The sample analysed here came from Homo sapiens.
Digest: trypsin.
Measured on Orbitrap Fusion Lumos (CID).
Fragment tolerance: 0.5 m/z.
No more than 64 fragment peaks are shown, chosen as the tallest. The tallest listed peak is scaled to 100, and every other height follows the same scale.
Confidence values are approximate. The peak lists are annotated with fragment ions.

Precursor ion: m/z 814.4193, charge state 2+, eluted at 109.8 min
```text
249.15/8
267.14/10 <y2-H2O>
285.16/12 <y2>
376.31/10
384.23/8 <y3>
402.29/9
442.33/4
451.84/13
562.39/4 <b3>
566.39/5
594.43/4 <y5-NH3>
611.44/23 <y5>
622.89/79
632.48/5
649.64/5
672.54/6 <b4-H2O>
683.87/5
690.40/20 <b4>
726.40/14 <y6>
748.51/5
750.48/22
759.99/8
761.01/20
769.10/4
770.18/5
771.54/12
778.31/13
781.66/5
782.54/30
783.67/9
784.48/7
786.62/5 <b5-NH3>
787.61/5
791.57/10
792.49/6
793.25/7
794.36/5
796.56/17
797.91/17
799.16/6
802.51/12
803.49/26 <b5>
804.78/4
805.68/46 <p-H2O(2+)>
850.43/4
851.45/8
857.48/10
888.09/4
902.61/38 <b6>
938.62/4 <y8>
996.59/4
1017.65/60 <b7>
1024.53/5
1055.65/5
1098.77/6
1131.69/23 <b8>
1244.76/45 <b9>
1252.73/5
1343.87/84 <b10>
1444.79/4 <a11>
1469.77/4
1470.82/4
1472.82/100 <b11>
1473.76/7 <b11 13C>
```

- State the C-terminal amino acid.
  That is histidine (H).

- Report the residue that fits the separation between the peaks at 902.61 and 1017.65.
  With a residue mass of 115.03, aspartate (D) matches the gap of 115.04.

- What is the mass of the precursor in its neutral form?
  1626.824 Da, i.e. (m/z − 1.00728) × 2.

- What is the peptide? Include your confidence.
  [+229.1629]-AC[+57.0215]TQLVDNLVEH
Match probability: 99%

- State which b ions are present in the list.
  b3, b4, b5, b6, b7, b8, b9, b10 and b11.